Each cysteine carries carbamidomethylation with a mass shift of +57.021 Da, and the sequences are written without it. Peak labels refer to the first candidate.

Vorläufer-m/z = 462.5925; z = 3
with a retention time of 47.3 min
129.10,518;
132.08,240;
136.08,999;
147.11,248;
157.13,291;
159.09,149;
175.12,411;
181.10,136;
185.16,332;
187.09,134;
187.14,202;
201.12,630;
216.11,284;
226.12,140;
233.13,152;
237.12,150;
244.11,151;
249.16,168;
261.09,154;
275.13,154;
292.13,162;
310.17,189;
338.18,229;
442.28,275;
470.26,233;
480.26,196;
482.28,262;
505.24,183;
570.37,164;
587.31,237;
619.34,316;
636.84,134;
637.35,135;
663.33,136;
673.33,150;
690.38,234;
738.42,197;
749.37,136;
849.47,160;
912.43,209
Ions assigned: 175.12 -> y1 | 185.16 -> a2 | 619.34 -> y5 | 482.28 -> y4 | 587.31 -> y11(2+) | 690.38 -> y6 | 480.26 -> y9-H2O(2+) | 310.17 -> b3 | 233.13 -> y4-NH3(2+) | 637.35 -> y12(2+) isotope | 636.84 -> y12(2+)
First choice: IVN[-17.0265]VSSLAHHLGR - 65%
Observed mass: 1384.756 Da

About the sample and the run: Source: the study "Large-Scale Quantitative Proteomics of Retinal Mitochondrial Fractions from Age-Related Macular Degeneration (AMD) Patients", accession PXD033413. Sample: Homo sapiens. Sample conditions: material: retinal pigment epithelium, organelle-enriched fraction; clinical group: early AMD (Minnesota Grading System stage 2). The digesting enzyme was trypsin. For these measurements the instrument was Orbitrap Fusion Lumos.